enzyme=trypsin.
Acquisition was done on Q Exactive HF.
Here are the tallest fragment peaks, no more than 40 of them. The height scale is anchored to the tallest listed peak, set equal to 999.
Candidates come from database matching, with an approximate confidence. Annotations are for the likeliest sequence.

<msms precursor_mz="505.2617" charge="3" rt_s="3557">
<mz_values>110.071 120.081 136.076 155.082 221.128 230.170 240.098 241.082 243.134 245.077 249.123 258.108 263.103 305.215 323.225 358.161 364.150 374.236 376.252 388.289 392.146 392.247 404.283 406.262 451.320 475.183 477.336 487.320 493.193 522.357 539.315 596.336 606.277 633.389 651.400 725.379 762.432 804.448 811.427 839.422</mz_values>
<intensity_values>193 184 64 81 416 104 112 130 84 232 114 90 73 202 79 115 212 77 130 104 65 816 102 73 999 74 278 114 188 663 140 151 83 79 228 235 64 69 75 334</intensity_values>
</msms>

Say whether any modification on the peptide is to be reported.
Yes. Reportable: a TMTpro tag on K10.

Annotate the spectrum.
immonium F (120.081), a2 (221.128), internal-EQ-H2O (240.098), internal-EL (243.134), internal-DE (245.077), b2 (249.123), internal-EQ (258.108), internal-FD (263.103), cleaved tag (305.215), internal-DEL (358.161), b3 (364.150), internal-FDE (392.146), y1 (451.320), b4-H2O (475.183), b4 (493.193), y2 (522.357), b5 (606.277), y3-H2O (633.389), y3 (651.400), y4-NH3 (762.432)

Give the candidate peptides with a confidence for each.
{"TFDELEQEAK[TMTpro]": "secure, 99%"}

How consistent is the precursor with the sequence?
With a calculated m/z of 505.2617, the error comes to 0.0 ppm.